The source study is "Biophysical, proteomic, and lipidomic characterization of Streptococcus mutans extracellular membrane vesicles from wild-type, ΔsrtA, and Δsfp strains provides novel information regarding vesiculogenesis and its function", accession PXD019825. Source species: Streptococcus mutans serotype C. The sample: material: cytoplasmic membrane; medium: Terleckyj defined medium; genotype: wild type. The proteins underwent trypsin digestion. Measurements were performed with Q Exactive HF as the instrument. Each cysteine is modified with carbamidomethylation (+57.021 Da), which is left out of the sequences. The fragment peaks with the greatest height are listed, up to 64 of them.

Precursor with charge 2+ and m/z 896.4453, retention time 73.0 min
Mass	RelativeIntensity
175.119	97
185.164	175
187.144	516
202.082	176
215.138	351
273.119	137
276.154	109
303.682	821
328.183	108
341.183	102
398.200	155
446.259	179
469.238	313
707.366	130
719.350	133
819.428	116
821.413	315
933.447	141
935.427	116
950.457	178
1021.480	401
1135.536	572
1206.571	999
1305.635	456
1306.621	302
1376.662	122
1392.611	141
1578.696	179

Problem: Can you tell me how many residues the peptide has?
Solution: Length: 17 residues.

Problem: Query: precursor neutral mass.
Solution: Neutral mass = 2 × (m/z − 1.00728) = 1790.876 Da.

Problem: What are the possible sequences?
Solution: TLNSAVANAENNFGLEK
Chance of being right: 0.99
Not ruled out: none close

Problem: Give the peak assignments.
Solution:
ion	m/z
y(11)	1206.571
y(10)	1135.536
a(2)	187.144
y(12)	1305.635
y(9)	1021.480
b(2)	215.138
y(7)	821.413
b(5)-H2O	469.238
y(4)	446.259
y(8)	950.457
int(NS)	202.082
b(4)-H2O	398.200
int(NSA)	273.119
y(6)	707.366
y(13)	1376.662
y(2)	276.154

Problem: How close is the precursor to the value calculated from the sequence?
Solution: m/z (calc) = 896.4472; error = -2.1 ppm.

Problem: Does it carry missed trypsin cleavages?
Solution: Zero.

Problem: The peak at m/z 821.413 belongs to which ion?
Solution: The ion y(7) accounts for m/z 821.413: the last 7 residues (NNFGLEK), charge 1+.